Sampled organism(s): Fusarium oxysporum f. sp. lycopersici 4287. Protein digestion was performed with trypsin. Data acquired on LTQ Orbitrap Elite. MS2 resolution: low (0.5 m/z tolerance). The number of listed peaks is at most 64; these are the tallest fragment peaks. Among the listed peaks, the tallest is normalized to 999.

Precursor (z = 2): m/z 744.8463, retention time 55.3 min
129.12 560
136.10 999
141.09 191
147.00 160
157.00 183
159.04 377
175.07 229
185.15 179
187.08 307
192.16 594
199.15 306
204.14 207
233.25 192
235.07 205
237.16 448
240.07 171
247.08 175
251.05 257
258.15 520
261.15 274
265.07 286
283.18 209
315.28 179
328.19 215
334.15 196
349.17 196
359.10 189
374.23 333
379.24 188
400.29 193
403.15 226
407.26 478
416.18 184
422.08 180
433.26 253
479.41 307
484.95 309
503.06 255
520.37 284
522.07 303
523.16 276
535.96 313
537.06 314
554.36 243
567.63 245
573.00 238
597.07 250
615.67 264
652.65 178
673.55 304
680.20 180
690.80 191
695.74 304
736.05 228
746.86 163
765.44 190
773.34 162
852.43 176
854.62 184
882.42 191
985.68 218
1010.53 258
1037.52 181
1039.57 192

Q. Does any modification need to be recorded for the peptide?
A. Negative.

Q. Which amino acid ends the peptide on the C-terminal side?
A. That is lysine (K).

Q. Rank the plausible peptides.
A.
1. YTGEDASIDYLGGK (near certain)

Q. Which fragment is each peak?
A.
129.12	y1-H2O
147.00	y1
204.14	y2
237.16	a2
247.08	b2-H2O
261.15	y3
265.07	b2
374.23	y4
433.26	b4-H2O
537.06	y5
736.05	prec-H2O^2
765.44	y7
852.43	y8